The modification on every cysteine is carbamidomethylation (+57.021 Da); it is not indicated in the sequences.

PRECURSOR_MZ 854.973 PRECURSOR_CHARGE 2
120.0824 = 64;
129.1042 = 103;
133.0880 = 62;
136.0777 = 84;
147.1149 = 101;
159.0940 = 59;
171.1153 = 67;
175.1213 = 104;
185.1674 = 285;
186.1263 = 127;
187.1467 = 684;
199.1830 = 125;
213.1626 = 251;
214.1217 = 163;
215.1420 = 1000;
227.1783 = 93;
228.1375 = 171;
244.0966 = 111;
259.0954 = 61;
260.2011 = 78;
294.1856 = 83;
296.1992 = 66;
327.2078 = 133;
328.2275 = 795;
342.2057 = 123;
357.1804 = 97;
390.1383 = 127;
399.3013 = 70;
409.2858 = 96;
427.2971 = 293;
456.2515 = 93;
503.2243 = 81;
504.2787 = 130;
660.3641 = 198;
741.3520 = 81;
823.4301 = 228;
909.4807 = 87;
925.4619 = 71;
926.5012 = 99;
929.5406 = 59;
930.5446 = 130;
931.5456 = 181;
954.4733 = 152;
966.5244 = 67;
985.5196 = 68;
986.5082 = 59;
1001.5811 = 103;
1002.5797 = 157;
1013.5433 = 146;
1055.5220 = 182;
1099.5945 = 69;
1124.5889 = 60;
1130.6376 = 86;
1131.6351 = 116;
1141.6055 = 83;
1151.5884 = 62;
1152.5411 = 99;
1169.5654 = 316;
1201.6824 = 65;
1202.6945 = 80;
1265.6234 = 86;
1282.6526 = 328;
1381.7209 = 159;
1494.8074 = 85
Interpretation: TIIVLNTMYGVDELK
Posterior probability: 0.99
Mods: none
Molecular formula: C77H129N17O24S
Monoisotopic mass: 1707.9117 Da
Explained intensity: 64%
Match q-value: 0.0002
Residues the ladder does not order: T1-I2, G10-E13
Fragment annotation: 215.1420 -> b2, 328.2275 -> b3, 187.1467 -> a2, 1282.6526 -> y11, 1169.5654 -> y10, 427.2971 -> b4, 185.1674 -> int. IV-28, 213.1626 -> int. IV, 823.4301 -> y7, 660.3641 -> y6, 1055.5220 -> y9, 228.1375 -> int. LN, 1381.7209 -> y12, 954.4733 -> y8, 327.2078 -> int. VLN, 199.1830 -> int. II-28, 129.1042 -> y1-18, 147.1149 -> y1, 1152.5411 -> y10-17, 409.2858 -> b4-18, 227.1783 -> int. II, 1265.6234 -> y11-17, 1494.8074 -> y13, 136.0777 -> immonium Y, 260.2011 -> y2, 399.3013 -> a4

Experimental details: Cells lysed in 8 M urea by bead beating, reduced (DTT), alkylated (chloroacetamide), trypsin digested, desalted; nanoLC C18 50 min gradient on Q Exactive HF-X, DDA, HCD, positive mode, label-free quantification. Sample conditions: material: bacterial cells; medium: meat simulation medium; time: exponential growth phase. Proteolysis was carried out with trypsin. How were the spectra acquired? On Q Exactive HF-X, using HCD.